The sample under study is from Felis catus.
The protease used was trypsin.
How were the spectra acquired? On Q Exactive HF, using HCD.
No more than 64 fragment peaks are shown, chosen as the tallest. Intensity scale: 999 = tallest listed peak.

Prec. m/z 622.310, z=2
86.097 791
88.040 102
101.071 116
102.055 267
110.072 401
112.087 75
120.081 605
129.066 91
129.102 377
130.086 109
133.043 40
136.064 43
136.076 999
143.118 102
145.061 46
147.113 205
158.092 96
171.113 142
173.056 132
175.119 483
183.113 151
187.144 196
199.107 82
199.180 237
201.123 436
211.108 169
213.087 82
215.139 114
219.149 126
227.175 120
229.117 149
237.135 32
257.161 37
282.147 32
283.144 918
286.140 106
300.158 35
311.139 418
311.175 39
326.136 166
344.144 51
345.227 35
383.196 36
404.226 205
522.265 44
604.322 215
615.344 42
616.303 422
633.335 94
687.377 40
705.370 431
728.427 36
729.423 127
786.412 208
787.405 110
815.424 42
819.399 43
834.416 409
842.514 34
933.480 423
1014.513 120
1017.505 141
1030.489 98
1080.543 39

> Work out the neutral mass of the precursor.
From (m/z − 1.00728) × 2 we get 1242.605 Da.

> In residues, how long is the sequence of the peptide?
11 residues in total.

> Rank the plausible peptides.
- YFVETGAMAVR - 0.99

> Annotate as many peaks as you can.
m/z 175.119: y(1)
m/z 345.227: y(3)
m/z 604.322: y(6)
m/z 705.370: y(7)
m/z 834.416: y(8)
m/z 933.480: y(9)
m/z 1080.543: y(10)
m/z 311.139: b(2)
m/z 158.092: y(1)-17
m/z 257.161: y(2)-17
m/z 283.144: a(2)
m/z 101.071: int. GA-28
m/z 129.066: int. GA
m/z 143.118: int. AV-28
m/z 171.113: int. AV
m/z 201.123: int. VE-28
m/z 211.108: int. VE-18
m/z 229.117: int. VE
m/z 102.055: immonium E
m/z 112.087: immonium R-17
m/z 120.081: immonium F
m/z 136.076: immonium Y

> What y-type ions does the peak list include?
y1, y3, y6, y7, y8, y9 and y10.

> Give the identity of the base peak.
m/z 136.076 is due to immonium Y, that is, the immonium ion of tyrosine.

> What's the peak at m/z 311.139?
The m/z 311.139 peak is b(2), meaning the first 2 residues (YF), charge 1+.

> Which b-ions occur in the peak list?
b2.